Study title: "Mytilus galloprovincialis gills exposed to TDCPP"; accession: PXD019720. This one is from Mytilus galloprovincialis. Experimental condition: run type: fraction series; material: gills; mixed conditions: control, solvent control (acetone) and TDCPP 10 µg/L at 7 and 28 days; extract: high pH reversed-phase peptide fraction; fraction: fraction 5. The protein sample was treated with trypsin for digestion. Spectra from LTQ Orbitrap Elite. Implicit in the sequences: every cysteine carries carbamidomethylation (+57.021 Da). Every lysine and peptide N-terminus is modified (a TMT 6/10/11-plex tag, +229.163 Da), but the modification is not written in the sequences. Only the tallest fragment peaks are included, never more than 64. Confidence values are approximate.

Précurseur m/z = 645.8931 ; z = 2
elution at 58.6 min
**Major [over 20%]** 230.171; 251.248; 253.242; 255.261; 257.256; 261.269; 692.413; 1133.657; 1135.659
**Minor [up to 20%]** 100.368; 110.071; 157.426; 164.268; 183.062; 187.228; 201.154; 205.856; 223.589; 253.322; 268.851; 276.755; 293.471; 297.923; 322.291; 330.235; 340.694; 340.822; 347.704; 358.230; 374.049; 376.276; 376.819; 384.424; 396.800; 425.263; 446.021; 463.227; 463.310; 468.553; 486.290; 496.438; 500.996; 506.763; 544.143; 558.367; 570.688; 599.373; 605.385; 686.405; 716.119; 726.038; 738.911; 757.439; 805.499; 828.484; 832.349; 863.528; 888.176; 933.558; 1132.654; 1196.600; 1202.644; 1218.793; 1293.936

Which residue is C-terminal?
K, that is, lysine.

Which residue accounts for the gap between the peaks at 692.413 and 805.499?
For a gap of 113.086, the match is leucine or isoleucine (L/I), with residue mass 113.084.

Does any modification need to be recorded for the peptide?
No, nothing to report.

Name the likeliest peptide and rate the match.
QQLSAASK (99%)

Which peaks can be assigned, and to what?
intact tag (230.17) | a1 (330.24) | b1 (358.23) | y1 (376.28) | y2 (463.31) | b2 (486.29) | b3 (599.37) | y4 (605.39) | b4 (686.41) | y5 (692.41) | b5 (757.44) | y6 (805.50) | b6 (828.48) | y7 (933.56)

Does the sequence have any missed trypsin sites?
Zero.